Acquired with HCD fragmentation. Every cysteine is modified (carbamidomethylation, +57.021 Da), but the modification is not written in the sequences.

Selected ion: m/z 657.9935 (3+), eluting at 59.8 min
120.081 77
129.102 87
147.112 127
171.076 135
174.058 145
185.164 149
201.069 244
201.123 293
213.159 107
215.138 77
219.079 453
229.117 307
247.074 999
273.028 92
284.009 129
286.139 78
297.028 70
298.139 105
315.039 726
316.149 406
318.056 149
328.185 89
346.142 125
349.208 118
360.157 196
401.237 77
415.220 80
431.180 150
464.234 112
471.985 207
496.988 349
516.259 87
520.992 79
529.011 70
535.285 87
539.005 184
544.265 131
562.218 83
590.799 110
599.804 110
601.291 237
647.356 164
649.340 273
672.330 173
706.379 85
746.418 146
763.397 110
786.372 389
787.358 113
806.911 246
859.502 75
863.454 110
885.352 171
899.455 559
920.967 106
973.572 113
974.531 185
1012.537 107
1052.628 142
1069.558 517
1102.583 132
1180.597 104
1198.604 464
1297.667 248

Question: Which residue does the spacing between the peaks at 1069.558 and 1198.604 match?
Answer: A gap of 129.046 fits glutamate (E), residue mass 129.043.

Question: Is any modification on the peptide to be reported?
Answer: No.

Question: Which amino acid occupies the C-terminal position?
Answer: Lysine (K)

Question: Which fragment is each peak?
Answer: {"147.112": "y(1)+ +K", "349.208": "y(3)+ +TT", "464.234": "y(4)+ +D", "601.291": "y(5)+ +H", "672.330": "y(6)+ +A", "786.372": "y(7)+ +N", "899.455": "y(8)+ +L", "1012.537": "y(9)+ +I", "1069.558": "y(10)+ +G", "535.285": "y(10)++", "1198.604": "y(11)+ +E", "599.804": "y(11)++", "1297.667": "y(12)+ +V", "649.340": "y(12)++", "763.397": "y(14)++ +DI", "806.911": "y(15)++ +S", "863.454": "y(16)++ +L", "920.967": "y(17)++ +D", "247.074": "b(2)+ +MD", "360.157": "b(3)+ +L", "562.218": "b(5)+ +SD", "129.102": "y(1)-H2O+", "1180.597": "y(11)-H2O+", "590.799": "y(11)-H2O++", "219.079": "a(2)+", "185.164": "internal-IV-CO", "201.123": "internal-LS", "213.159": "internal-IV", "229.117": "internal-DL", "286.139": "internal-VEG", "298.139": "internal-DLS-H2O", "316.149": "internal-DLS", "328.185": "internal-DIV", "415.220": "internal-SDIV"}

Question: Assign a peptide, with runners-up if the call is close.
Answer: MDLSDIVEGILNAHDTTK
Confidence: 0.99

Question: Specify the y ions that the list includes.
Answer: y1, y3, y4, y5, y6, y7, y8, y9, y10, y11, y12, y14, y15, y16 and y17.

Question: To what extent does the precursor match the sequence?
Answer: Compared with the calculated m/z (657.9946), the error amounts to -1.6 ppm.